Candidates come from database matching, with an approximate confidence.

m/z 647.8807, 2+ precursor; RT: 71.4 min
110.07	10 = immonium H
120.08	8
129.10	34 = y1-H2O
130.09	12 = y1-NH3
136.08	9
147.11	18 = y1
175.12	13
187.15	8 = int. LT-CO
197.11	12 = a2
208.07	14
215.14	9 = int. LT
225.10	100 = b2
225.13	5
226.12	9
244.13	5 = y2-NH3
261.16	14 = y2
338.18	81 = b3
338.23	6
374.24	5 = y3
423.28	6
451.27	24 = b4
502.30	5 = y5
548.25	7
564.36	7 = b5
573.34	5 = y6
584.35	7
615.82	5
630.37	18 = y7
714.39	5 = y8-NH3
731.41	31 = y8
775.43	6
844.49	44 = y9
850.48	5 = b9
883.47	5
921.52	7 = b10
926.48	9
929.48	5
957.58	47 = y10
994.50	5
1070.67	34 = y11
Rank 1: SHLILTGAGALNK, confident, 99%
PTMs: none; Chemical formula: C57H99N17O17; Theoretical neutral mass: 1293.7405 Da; Mass error: +4.9 ppm; Protein match: Acetyl-CoA carboxylase 1 (ACACA, Q13085); Residues: 1844-1856; Species: Homo sapiens; Cleavage: one end was not made by the enzyme

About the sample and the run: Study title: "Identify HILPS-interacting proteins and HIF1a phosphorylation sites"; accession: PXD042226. The sample under study is from Homo sapiens. Recorded for this sample: material: RNA pull-down eluate; treatment: bait: biotinylated sense HILPS RNA. enzyme=trypsin. The spectra come from Q Exactive, and fragmentation was by HCD.